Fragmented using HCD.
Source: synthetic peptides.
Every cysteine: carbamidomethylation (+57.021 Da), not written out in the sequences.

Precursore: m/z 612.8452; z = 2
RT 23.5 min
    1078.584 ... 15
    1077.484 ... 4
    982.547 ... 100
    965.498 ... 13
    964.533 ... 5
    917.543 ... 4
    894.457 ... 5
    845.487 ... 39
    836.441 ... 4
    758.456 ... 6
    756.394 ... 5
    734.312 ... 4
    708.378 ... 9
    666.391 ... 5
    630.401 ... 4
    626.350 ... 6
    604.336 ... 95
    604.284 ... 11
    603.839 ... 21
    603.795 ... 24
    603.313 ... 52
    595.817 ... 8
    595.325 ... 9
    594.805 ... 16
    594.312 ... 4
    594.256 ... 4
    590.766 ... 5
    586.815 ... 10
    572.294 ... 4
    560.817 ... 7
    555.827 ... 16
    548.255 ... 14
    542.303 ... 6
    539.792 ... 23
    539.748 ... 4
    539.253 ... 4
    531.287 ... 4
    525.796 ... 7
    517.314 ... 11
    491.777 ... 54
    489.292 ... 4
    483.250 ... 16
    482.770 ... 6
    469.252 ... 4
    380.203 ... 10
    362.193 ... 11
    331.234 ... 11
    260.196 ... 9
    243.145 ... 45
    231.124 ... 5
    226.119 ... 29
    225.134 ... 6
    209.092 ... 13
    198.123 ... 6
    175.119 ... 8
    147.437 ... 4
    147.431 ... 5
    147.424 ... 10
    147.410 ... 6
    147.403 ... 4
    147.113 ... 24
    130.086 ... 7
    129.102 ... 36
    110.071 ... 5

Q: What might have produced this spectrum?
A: NKHSQIWAIK
Match probability: 99%

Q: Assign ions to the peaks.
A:
  110.071 imm H
  129.102 y1-H2O
  130.086 y1-NH3
  147.113 y1
  225.134 b2-H2O
  226.119 b2-NH3
  243.145 b2
  260.196 y2
  331.234 y3
  362.193 b3-H2O
  380.203 b3
  482.770 y8-H2O++
  483.250 b8++
  491.777 y8++
  517.314 y4
  539.792 b9++
  555.827 y9++
  603.839 precursor-H2O++
  604.336 precursor-NH3++
  630.401 y5
  708.378 b6
  758.456 y6
  845.487 y7
  894.457 b7
  964.533 y8-H2O
  965.498 b8
  982.547 y8
  1078.584 b9